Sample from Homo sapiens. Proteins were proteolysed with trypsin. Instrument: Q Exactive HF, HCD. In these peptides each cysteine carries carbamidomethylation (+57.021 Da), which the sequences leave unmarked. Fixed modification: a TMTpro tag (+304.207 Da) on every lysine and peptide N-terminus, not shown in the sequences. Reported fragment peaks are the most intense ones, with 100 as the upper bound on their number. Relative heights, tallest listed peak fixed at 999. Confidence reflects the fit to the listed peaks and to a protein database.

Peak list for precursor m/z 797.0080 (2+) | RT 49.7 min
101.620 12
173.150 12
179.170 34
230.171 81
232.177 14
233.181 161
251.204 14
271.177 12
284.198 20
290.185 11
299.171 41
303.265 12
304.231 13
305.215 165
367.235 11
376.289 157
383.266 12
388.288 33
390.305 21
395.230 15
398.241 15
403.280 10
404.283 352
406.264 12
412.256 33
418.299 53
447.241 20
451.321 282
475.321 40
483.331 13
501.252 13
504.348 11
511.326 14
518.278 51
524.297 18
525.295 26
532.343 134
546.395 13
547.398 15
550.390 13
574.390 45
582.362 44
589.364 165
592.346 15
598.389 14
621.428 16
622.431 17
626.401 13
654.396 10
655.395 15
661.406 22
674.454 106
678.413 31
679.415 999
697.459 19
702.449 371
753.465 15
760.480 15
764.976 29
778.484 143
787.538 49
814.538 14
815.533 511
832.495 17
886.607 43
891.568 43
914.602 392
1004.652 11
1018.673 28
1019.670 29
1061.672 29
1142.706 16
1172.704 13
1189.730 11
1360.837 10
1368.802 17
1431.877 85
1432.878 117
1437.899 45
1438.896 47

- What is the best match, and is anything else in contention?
  VQGLLVPMK
Probability correct: 99%

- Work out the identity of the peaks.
  679.415 is y3, 815.533 is b5, 914.602 is b6, 702.449 is b4, 404.283 is b1, 451.321 is y1, 589.364 is b3, 305.215 is whole tag, 376.289 is a1, 778.484 is y4, 532.343 is b2, 674.454 is a4, 787.538 is a5, 582.362 is y2, 886.607 is a6, 891.568 is y5, 299.171 is QGL internal, 412.256 is QGLL internal, 1061.672 is y7, 661.406 is y3-H2O, 284.198 is GLL internal, 1142.706 is b8, 1172.704 is y8-NH3, 383.266 is GLLV internal, 1004.652 is y6, 504.348 is a2, 1189.730 is y8

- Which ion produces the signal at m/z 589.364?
  The peak at m/z 589.364 is the ion b3, which here means the first 3 residues (VQG), charge 1+.

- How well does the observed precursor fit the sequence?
  Theory gives m/z 797.0063; the error is then +2.1 ppm.

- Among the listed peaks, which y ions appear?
  y1, y2, y3, y4, y5, y6, y7 and y8.